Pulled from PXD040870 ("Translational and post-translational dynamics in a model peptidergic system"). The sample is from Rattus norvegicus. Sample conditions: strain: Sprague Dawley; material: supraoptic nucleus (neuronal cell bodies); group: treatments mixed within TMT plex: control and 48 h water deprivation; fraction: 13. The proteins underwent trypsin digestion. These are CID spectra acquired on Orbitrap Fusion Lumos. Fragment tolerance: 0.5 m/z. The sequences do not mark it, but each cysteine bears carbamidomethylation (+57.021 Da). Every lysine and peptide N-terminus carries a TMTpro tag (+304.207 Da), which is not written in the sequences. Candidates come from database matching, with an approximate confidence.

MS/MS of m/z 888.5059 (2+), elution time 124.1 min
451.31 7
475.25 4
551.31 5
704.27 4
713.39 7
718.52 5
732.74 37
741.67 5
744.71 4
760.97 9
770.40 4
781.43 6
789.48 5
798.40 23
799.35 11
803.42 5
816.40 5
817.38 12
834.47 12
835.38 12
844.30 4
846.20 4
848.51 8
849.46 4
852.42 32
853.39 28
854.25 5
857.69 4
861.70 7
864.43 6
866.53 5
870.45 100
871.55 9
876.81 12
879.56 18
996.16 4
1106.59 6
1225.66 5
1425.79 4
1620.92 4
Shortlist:
- MDQGIGLVLQELR, 40%
- VATAAAGLAVEREGR picked at isotope +1, 25%
Another sequence also explains some of the peaks.
Precursor neutral mass: 1774.997 Da
Fragment ions, taking the likeliest candidate:
- 870.45: y7
- 1225.66: y11
- 551.31: b2
- 852.42: y7-H2O
- 879.56: prec-H2O 2+
- 871.55: y7 isotope